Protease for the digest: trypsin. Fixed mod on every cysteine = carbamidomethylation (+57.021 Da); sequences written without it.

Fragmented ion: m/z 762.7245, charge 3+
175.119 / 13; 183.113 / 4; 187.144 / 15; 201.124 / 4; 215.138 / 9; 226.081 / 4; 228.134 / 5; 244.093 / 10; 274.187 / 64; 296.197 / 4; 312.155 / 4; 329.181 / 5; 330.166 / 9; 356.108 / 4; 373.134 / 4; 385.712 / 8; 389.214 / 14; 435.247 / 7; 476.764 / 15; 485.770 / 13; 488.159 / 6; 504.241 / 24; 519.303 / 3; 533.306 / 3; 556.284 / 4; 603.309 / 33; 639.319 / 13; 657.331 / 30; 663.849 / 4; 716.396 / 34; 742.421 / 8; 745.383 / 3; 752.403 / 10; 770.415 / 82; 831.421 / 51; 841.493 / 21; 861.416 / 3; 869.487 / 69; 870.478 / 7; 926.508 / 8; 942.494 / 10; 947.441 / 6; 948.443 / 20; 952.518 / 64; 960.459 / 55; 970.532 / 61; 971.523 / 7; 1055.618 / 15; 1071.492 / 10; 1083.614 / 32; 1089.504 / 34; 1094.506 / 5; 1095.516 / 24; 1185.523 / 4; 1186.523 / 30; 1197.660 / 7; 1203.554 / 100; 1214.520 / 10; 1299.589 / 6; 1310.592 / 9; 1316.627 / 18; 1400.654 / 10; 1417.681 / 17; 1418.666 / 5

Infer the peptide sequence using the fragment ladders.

The precursor, m/z 762.7245 with charge state 3+, has neutral mass 2285.152 Da.

y series (read from the C-terminus; start 19.018, water plus a proton):
y1 175.119: +156.101 = R
y2 274.187: +99.068 = V
y3 389.214: +115.027 = D
y4 504.241: +115.027 = D
y5 603.309: +99.068 = V
y6 716.396: +113.087 = L/I
y7 831.421: +115.025 = D
y8 960.459: +129.038 = E
y9 1089.504: +129.045 = E
y10 1203.554: +114.050 = N
y11 1316.627: +113.073 = L/I
y12 1417.681: +101.054 = T
The last y ion falls 868.48 short of MH+, which corresponds to residues left unassigned

b ions in order from the N-terminus, measured from a proton (1.007):
b 556.284: +555.277 = residues left unassigned
b 657.331: +101.047 = T
b 770.415: +113.084 = L/I
b 869.487: +99.072 = V
b 970.532: +101.045 = T
b 1083.614: +113.082 = L/I
b 1197.660: +114.046 = N

Partial sequence: [555.277 Da]TLVTLNEEDLVDDVR. Each L may be isoleucine.

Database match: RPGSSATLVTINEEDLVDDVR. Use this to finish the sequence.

The gap of 555.277 is RPGSSA, calculated 555.277.
The whole peptide comes to 2285.150 Da, against 2285.152 measured.

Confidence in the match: 99%
Matched peaks: {"y1": 175.119, "internal VT-H2O": 183.113, "internal VT": 201.124, "internal NE-H2O": 226.081, "internal IN": 228.134, "internal NE": 244.093, "y2": 274.187, "internal TIN": 329.181, "internal NEE": 373.134, "b8++": 385.712, "y3": 389.214, "b9++": 435.247, "b10-H2O++": 476.764, "b10++": 485.770, "internal NEED": 488.159, "y4": 504.241, "b11-H2O++": 533.306, "b6": 556.284, "y5": 603.309, "b7-H2O": 639.319, "b7": 657.331, "b13++": 663.849, "y6": 716.396, "a8": 742.421, "b8-H2O": 752.403, "b8": 770.415, "y7": 831.421, "a9": 841.493, "b9": 869.487, "b10-H2O": 952.518, "y8": 960.459, "b10": 970.532, "a11": 1055.618, "y9-H2O": 1071.492, "b11": 1083.614, "y9": 1089.504, "y10-NH3": 1186.523, "b12": 1197.660, "y10": 1203.554, "y11": 1316.627, "y12-NH3": 1400.654, "y12": 1417.681}
Probably co-isolated: LTDVFSDEAAELGR (2+), giving b2 215.138, b3 330.166, y7 745.383, y9 947.441, y10 1094.506